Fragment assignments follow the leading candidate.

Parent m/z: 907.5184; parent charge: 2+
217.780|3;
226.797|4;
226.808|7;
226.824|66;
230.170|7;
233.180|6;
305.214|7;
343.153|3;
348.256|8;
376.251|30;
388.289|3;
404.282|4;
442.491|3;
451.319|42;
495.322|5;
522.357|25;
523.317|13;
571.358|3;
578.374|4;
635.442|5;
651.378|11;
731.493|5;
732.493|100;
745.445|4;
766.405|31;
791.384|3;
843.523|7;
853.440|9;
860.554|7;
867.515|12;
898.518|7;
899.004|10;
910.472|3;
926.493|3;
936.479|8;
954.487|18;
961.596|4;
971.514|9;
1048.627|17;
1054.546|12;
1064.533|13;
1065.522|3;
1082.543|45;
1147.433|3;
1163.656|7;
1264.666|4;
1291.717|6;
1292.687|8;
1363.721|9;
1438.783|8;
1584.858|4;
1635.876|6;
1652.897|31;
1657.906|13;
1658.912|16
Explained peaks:
mz,ion
451.319,y1
522.357,y2
635.442,y3
732.493,y4
860.554,y5
961.596,y6
1048.627,y7
1163.656,y8
1291.717,y9
1438.783,y10
376.251,b1
523.317,b2
651.378,b3
766.405,b4
853.440,b5
954.487,b6
1082.543,b7
1292.687,b9
1363.721,b10
843.523,y5-NH3
936.479,b6-H2O
1064.533,b7-H2O
1065.522,b7-NH3
348.256,a1
495.322,a2
926.493,a6
1054.546,a7
898.518,p-H2O++
899.004,p-NH3++
305.214,whole tag
Peptide matches:
#1 (tmtpro)-AFQDSTQPLAK(tmtpro) - favoured, 75%
#2 (tmtpro)-AFQDSTQPIAK(tmtpro) - outside chance, 20%
Neutral mass: 1813.022 Da

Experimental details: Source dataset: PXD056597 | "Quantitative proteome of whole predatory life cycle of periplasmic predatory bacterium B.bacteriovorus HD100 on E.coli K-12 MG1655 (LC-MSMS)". Origin (species): Bdellovibrio bacteriovorus HD100. Sample conditions: strain: HD100 and K-12 MG1655; material: cell pellet; genotype: wild type; medium: Ca/HEPES buffer. The protein sample was treated with trypsin for digestion. MS used: Orbitrap Fusion Lumos.